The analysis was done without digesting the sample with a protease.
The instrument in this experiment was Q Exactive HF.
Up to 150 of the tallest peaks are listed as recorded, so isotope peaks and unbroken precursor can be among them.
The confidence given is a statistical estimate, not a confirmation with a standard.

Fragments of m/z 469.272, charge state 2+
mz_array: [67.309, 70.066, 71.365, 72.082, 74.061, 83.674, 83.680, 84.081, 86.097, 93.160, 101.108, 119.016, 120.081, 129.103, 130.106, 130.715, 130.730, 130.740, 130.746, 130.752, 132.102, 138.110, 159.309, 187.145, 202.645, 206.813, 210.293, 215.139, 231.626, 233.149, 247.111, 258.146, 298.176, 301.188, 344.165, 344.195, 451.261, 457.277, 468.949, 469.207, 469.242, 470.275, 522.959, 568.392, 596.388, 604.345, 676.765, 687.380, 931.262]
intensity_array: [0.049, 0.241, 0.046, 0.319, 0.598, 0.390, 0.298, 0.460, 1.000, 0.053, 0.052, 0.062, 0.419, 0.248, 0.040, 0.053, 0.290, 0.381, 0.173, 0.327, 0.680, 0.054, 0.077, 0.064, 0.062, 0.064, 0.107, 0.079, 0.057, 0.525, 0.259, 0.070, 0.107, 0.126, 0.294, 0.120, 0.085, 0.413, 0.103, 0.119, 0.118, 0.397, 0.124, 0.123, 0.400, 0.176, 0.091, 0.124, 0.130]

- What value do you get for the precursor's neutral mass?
  It is 936.529 Da, since (m/z − 1.00728) × 2 gives that value.

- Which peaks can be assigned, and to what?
  72.082 [imm V], 74.061 [imm T], 84.081 [imm K-NH3], 86.097 [imm L/I], 101.108 [a1], 120.081 [imm F], 132.102 [y1], 215.139 [y2-H2O], 233.149 [y2], 258.146 [int(TGV)], 301.188 [b3], 344.195 [b7-H2O^2], 457.277 [b5], 604.345 [b6], 687.380 [b7-H2O]

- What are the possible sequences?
  KATGVFTTL - 99%

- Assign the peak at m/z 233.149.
  Ion: y2. m/z: 233.149. Corresponds to the last 2 residues (TL), charge 1+.

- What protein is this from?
  Fibronectin (FN1, P02751), residues 1077 to 1085.

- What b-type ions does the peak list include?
  b3, b5 and b6.

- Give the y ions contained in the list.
  y1 and y2.